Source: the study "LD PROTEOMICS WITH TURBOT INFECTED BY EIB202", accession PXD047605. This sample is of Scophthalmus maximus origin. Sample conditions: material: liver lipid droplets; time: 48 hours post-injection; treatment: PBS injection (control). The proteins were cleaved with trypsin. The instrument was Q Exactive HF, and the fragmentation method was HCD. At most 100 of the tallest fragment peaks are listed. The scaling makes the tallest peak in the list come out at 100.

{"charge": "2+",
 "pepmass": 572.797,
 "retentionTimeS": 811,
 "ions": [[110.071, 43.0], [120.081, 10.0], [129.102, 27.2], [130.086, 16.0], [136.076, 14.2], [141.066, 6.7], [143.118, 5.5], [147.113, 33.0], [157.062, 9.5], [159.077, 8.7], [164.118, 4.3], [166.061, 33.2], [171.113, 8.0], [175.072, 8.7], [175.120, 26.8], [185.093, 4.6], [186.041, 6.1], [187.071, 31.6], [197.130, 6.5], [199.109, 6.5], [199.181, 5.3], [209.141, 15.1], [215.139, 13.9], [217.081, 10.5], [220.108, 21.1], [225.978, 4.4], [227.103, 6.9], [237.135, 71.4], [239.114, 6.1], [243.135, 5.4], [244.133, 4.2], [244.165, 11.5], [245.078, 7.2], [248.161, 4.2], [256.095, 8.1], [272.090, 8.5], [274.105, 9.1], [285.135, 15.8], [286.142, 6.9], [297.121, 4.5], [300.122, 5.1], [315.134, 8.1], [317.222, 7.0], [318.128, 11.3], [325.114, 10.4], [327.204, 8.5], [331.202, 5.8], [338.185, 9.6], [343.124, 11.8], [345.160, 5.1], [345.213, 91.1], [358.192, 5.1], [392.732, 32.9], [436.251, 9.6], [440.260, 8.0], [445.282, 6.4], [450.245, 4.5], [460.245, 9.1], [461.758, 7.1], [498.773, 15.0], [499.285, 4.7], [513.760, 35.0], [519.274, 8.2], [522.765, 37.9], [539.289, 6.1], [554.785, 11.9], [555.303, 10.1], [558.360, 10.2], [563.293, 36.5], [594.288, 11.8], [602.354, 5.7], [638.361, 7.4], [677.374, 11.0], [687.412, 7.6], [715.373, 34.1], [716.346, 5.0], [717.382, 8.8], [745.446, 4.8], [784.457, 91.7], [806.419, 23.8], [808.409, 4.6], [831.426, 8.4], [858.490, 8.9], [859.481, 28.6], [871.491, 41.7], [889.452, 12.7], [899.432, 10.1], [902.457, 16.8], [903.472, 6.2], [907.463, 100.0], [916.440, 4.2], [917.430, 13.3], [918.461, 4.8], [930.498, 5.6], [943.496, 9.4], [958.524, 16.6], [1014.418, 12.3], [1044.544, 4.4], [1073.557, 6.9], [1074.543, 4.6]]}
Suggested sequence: AN[Deamidated]SSPELQAVK - 99%
Modifications: deamidation on N2
Molecular formula: C48H81N13O19
Share of listed intensity explained: 25%
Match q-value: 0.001
Fragment annotation: 129.102: y1-18; 130.086: y1-17; 147.113: y1; 159.077: a2; 187.071: b2; 256.095: b3-18; 274.105: b3; 317.222: y3; 343.124: b4-18; 392.732: y7^2; 436.251: y8^2; 445.282: y4; 558.360: y5; 687.412: y6; 784.457: y7; 871.491: y8; 958.524: y9; 1073.557: y10